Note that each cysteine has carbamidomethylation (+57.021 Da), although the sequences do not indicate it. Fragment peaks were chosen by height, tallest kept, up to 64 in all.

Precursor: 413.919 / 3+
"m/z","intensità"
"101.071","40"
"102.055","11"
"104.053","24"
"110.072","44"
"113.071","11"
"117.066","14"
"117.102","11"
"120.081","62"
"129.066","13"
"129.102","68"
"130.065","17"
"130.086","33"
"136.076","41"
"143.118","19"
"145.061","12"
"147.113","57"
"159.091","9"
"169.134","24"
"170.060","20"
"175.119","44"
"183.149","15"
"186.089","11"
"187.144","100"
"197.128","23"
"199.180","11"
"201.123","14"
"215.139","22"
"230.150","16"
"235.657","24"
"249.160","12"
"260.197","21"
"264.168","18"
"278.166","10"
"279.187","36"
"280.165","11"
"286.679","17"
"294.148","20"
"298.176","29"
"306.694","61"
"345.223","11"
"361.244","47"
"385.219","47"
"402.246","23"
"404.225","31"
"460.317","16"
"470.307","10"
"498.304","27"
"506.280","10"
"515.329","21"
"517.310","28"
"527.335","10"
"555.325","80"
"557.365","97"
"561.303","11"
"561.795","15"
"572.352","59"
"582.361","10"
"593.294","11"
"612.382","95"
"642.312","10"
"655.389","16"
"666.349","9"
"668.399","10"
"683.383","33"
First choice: LRDLGQPVTLK
Confidence: confident, 99%
Other contenders: none found
PTMs: none
Elemental formula: C55H98N16O16
Matched intensity: 39%
Taxon: Mus musculus
Neutral mass: 1238.735 Da
Fragment annotation:
| m/z | ion |
|---|---|
| 101.071 | imm. Q |
| 129.102 | y1-H2O |
| 130.086 | y1-NH3 |
| 147.113 | y1 |
| 260.197 | y2 |
| 278.166 | b5(2+) |
| 279.187 | y5(2+) |
| 280.165 | internal PVT-H2O |
| 298.176 | internal PVT |
| 361.244 | y3 |
| 385.219 | b3 |
| 460.317 | y4 |
| 470.307 | a4 |
| 498.304 | b4 |
| 555.325 | b5 |
| 557.365 | y5 |
| 655.389 | a6 |
| 668.399 | y6-NH3 |
| 683.383 | b6 |

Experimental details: The sample was taken from Mus musculus. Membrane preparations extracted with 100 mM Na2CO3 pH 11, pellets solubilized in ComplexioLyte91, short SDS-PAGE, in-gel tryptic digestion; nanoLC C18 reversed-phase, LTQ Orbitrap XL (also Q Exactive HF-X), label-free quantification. Sample details: genotype: wild type; material: intestine; extract: integral membrane fraction (carbonate-extracted); time: adult. The proteins had been digested by trypsin.